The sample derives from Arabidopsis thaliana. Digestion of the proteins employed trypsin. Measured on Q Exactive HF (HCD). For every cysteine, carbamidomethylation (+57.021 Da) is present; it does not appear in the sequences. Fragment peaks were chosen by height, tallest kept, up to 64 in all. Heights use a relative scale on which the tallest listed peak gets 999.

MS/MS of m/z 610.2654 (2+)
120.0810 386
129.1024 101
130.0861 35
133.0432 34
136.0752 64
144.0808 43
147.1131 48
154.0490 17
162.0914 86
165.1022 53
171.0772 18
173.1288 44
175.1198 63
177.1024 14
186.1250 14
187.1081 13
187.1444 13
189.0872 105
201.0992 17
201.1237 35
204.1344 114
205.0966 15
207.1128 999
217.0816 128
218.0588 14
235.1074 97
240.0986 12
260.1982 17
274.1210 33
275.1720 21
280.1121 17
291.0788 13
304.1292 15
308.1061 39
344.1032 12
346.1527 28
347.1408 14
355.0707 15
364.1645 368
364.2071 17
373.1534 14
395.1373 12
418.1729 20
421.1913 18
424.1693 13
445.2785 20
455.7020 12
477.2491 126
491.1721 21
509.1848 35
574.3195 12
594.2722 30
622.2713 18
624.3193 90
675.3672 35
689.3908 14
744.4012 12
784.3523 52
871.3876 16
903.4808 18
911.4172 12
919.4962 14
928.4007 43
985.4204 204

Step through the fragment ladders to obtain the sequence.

The neutral mass of the precursor (m/z 610.2654, 2+) is 1218.516 Da.

Stepping through the y ions from the C-terminus, beginning from water plus a proton (19.018):
y1 147.1131: +128.0953 = K
y2 204.1344: +57.0213 = G
y3 364.1645: +160.0301 = C(+57.02)
y4 477.2491: +113.0846 = L/I
y5 624.3193: +147.0702 = F
y6 784.3523: +160.0330 = C(+57.02)
y7 871.3876: +87.0353 = S
y8 928.4007: +57.0131 = G
y9 985.4204: +57.0197 = G
From the last y ion up to MH+: 234.10 = a gap (could be A + Y, or F + S, or H + P, in either order)

These steps get as far as [234.10]GGSCFLCGK, leaving the gaps open. I and L are not distinguished.

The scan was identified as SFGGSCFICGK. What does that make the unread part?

234.10 Da is SF, whose residues add up to 234.100.
The peptide's calculated mass is 1218.516 Da.

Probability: 99%
Identified fragments: 120.0810 -> imm. F, 129.1024 -> y1-H2O+, 130.0861 -> y1-NH3+, 133.0432 -> imm. C(cam), 147.1131 -> y1+, 177.1024 -> internal FG-CO, 186.1250 -> y2-H2O+, 187.1081 -> y2-NH3+, 204.1344 -> y2+, 205.0966 -> internal FG, 207.1128 -> a2+, 218.0588 -> internal CG, 235.1074 -> b2+, 274.1210 -> b3-H2O+, 280.1121 -> internal CF-CO, 308.1061 -> internal CF, 346.1527 -> y3-H2O+, 347.1408 -> y3-NH3+, 364.1645 -> y3+, 395.1373 -> internal SCF, 418.1729 -> b5-H2O+, 421.1913 -> internal CFI, 455.7020 -> y8-H2O++, 477.2491 -> y4+, 624.3193 -> y5+, 784.3523 -> y6+, 871.3876 -> y7+, 928.4007 -> y8+, 985.4204 -> y9+